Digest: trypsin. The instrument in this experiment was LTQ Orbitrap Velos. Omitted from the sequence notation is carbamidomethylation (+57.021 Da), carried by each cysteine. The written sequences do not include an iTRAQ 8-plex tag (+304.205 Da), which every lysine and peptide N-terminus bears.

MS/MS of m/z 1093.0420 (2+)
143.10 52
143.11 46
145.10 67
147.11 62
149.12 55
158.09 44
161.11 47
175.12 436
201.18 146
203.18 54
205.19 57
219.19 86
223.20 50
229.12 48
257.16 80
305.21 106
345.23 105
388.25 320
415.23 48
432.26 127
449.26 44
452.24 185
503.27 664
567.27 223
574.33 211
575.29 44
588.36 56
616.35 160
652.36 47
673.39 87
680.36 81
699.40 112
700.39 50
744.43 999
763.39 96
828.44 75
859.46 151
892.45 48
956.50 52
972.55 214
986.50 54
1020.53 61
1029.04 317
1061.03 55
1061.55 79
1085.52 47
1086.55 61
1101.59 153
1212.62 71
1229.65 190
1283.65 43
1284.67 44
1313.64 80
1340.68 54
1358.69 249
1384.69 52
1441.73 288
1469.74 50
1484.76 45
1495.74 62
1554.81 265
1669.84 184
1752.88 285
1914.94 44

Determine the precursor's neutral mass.
The calculation (m/z − 1.00728) × 2 returns 2184.069 Da.

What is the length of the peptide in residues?
The peptide has 17 residues.

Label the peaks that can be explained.
y8 at 744.43; b2-64 at 503.27; y1 at 175.12; y14-64 at 1441.73; y15-64 at 1554.81; y13 at 1358.69; b2 at 567.27; y10 at 972.55; y6 at 574.33; y12 at 1229.65; b1 at 452.24; y16-64 at 1669.84; b3-64 at 616.35; y11 at 1101.59; y9 at 859.46; y4 at 432.26; y3 at 345.23; b4-64 at 763.39; y7 at 673.39; b3 at 680.36; y2-17 at 257.16; p-64(2+) M+1 at 1061.55; y12-17 at 1212.62; p-64(2+) at 1061.03; y13-18 at 1340.68; internal-DL at 229.12; y4-17 at 415.23; a3 at 652.36; y1-17 at 158.09

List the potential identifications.
M[Oxidation]DLM[Oxidation]EQELDAVAASAVR
Est. probability: 99%

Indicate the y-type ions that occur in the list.
y1, y3, y4, y6, y7, y8, y9, y10, y11, y12 and y13.

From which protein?
Pyruvate kinase (PTTT1_LOCUS19982, A0A8J9TBN6), residues 418 to 434.

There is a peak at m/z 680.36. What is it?
That peak, m/z 680.36, is b3: the first 3 residues (MDL), charge 1+.